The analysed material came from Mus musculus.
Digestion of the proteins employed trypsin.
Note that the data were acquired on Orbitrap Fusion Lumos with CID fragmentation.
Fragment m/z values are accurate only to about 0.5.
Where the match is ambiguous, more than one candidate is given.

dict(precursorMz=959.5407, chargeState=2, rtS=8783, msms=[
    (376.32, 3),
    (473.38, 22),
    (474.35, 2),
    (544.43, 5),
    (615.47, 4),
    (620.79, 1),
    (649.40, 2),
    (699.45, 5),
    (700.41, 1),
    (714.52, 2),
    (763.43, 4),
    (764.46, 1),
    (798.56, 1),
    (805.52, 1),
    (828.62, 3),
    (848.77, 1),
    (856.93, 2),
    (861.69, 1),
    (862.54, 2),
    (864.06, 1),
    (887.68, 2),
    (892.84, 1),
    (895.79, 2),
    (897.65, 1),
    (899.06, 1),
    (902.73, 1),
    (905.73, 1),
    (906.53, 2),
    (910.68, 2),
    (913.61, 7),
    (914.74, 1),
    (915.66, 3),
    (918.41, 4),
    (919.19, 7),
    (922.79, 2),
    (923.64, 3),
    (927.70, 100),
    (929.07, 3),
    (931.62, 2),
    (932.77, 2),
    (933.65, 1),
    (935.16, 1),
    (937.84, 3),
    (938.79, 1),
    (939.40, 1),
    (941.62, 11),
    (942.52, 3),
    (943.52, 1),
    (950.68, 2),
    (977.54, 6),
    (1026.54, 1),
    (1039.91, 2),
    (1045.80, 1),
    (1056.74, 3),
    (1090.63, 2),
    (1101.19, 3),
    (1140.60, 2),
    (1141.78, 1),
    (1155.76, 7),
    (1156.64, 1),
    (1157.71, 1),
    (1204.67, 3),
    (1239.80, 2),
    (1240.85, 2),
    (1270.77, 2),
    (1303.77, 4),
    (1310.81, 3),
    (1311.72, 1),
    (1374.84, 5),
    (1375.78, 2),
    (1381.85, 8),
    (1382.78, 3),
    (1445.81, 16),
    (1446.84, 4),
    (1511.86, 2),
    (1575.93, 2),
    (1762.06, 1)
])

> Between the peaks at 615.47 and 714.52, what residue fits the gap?
Gap of 99.05 observed, consistent with residue mass 99.07 for valine (V).

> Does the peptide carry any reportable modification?
Yes, it is modified: a TMT 6/10/11-plex tag on the N-terminus, oxidation on M3 and a TMT 6/10/11-plex tag on K14.

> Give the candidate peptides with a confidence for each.
#1 (+229.16)-ISM(+15.99)ADVDLNVAAPK(+229.16) [almost certain]

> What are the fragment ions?
473.38 → y2+
1445.81 → b12+
941.62 → y7+
1155.76 → y9+
977.54 → b7+
1374.84 → b11+
544.43 → y3+
1303.77 → b10+
763.43 → b5+
615.47 → y4+
1446.84 → b12+ 13C
1056.74 → y8+
376.32 → y1+
923.64 → y7-H2O+
942.52 → y7+ 13C
1204.67 → b9+
828.62 → y6+
1090.63 → b8+
714.52 → y5+
1375.78 → b11+ 13C
474.35 → y2+ 13C
1156.64 → y9+ 13C
764.46 → b5+ 13C